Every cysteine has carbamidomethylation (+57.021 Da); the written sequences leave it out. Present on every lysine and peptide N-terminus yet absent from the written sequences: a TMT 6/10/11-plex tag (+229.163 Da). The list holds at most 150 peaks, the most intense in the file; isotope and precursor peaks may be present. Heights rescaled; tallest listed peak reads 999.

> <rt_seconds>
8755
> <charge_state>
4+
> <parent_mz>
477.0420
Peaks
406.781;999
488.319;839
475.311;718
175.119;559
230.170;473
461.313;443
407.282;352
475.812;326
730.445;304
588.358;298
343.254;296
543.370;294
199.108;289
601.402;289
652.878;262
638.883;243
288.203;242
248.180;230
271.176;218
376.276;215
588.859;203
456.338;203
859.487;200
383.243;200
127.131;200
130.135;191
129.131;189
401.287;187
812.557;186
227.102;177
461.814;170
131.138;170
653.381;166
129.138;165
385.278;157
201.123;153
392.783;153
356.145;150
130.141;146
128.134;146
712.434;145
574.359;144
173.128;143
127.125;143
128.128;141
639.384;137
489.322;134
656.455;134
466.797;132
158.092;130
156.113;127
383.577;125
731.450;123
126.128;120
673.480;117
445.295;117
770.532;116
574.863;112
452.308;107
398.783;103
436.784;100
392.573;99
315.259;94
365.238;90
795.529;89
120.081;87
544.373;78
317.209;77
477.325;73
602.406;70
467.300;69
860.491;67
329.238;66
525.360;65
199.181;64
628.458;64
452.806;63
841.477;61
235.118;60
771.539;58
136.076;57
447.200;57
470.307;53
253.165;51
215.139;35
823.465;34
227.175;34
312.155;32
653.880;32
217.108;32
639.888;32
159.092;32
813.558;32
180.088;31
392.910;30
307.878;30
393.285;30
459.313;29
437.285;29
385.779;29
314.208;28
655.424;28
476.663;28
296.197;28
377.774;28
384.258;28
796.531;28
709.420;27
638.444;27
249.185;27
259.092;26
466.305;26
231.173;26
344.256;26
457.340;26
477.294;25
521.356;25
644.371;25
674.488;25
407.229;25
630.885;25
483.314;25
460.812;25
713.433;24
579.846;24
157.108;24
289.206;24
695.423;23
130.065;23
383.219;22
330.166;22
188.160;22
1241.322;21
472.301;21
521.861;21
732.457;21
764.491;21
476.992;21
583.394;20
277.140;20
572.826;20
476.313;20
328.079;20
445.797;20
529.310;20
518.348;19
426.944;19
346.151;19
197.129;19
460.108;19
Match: LLSIRHPEELSLLR (99%)
PTMs: only the fixed ones; Formula: C83[13C]4H150N23[15N]O23; Theoretical neutral mass: 1904.1410 Da; Precursor mass error: -1.1 ppm; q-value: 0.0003; Organism: Homo sapiens; Measured neutral mass: 1904.139 Da
Assignments: 175.119 = y1, 288.203 = y2, 401.287 = y3, 488.319 = y4, 601.402 = y5, 730.445 = y6, 859.487 = y7, 343.254 = b1, 456.338 = b2, 543.370 = b3, 656.455 = b4, 812.557 = b5, 406.781 = b5^2, 475.311 = b6^2, 317.209 = b6^3, 588.358 = b8^2, 392.573 = b8^3, 652.878 = b9^2, 709.420 = b10^2, 157.108 = y1-H2O, 158.092 = y1-NH3, 271.176 = y2-NH3, 384.258 = y3-NH3, 470.307 = y4-H2O, 583.394 = y5-H2O, 712.434 = y6-H2O, 841.477 = y7-H2O, 525.360 = b3-H2O, 638.444 = b4-H2O, 795.529 = b5-NH3, 466.305 = b6-H2O^2, 466.797 = b6-NH3^2, 579.846 = b8-NH3^2, 644.371 = b9-NH3^2, 315.259 = a1, 628.458 = a4, 173.128 = internal LS-CO, 199.108 = internal PE-CO, 199.181 = internal LL-CO, 201.123 = internal LS, 227.102 = internal PE, 227.175 = internal LL, 235.118 = internal HP, 259.092 = internal EE, 296.197 = internal LSI-H2O, 312.155 = internal ELS-H2O, 314.208 = internal LSI, 330.166 = internal ELS, 356.145 = internal PEE, 230.170 = tag ion, 126.128 = reporter ion, 127.125 = reporter ion, 127.131 = reporter ion, 128.128 = reporter ion, 128.134 = reporter ion, 129.131 = reporter ion, 129.138 = reporter ion, 130.135 = reporter ion, 130.141 = reporter ion, 131.138 = reporter ion, 231.173 = tag ion 13C, 289.206 = y2 13C, 344.256 = b1 13C, 392.910 = b8^3 13C, 407.282 = b5^2 13C, 457.340 = b2 13C, 467.300 = b6-NH3^2 13C, 475.812 = b6^2 13C, 476.313 = b6^2 13C2, 489.322 = y4 13C, 544.373 = b3 13C, 588.859 = b8^2 13C, 602.406 = y5 13C, 653.381 = b9^2 13C, 653.880 = b9^2 13C2, 713.433 = y6-H2O 13C, 731.450 = y6 13C, 732.457 = y6 13C2, 796.531 = b5-NH3 13C, 813.558 = b5 13C, 860.491 = y7 13C

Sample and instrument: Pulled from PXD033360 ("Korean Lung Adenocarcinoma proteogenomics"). Organism: Homo sapiens. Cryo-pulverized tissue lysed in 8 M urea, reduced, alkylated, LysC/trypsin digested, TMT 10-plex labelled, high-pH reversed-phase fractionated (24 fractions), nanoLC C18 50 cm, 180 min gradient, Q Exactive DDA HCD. Conditions of this sample: material: lung tissue; clinical group: never-smoker lung adenocarcinoma without EGFR or ALK alteration; extract: tryptic peptides, high-pH reversed-phase fraction, global proteome; fraction: 21. The peptides come from proteins digested with trypsin. Fragment spectra were generated by HCD and measured on Q Exactive.